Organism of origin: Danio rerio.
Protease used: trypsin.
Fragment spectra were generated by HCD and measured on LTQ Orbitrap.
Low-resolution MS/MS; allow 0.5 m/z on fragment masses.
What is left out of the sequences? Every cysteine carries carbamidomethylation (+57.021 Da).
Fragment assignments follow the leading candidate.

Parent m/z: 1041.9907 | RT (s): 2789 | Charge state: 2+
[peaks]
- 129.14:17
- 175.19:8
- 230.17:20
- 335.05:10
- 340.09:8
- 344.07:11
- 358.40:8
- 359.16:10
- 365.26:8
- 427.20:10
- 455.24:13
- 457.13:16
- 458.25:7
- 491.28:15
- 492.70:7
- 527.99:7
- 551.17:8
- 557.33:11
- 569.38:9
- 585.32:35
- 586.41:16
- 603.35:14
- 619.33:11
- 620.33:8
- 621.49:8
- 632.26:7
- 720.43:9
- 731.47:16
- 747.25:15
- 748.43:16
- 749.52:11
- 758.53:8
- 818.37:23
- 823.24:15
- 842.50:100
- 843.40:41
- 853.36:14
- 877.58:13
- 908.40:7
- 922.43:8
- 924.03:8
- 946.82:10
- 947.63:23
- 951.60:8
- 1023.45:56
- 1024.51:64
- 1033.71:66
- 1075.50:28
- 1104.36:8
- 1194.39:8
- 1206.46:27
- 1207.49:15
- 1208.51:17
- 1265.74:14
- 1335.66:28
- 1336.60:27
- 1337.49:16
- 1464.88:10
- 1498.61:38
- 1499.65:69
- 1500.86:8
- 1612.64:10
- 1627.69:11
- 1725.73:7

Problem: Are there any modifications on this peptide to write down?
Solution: No, there is none to report.

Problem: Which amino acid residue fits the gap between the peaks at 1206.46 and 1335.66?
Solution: gap=129.20; residue=glutamate (E); residue mass=129.04

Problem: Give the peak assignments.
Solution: 175.19 is y1; 230.17 is b2; 335.05 is y2; 340.09 is b3-H2O; 358.40 is b3; 455.24 is b4-NH3; 491.28 is y4; 557.33 is a5; 585.32 is b5; 586.41 is b5 iso1; 619.33 is y5; 720.43 is a6; 731.47 is b6-NH3; 747.25 is y7; 748.43 is b6; 818.37 is y8; 877.58 is b7; 1075.50 is y10; 1206.46 is y11; 1207.49 is y11 iso1; 1335.66 is y12; 1498.61 is y13; 1725.73 is y15

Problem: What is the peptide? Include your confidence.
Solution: KTQNIYEMQEAGAQGVCR [99%]

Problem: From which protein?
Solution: Vitellogenin 1 (vtg1, Q1LWN2), residues 146 to 163; number of other genes with the same peptide: 2.

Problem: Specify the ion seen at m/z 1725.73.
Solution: m/z 1725.73 is identified as y15, representing the last 15 residues (NIYEMQEAGAQGVCR), charge 1+.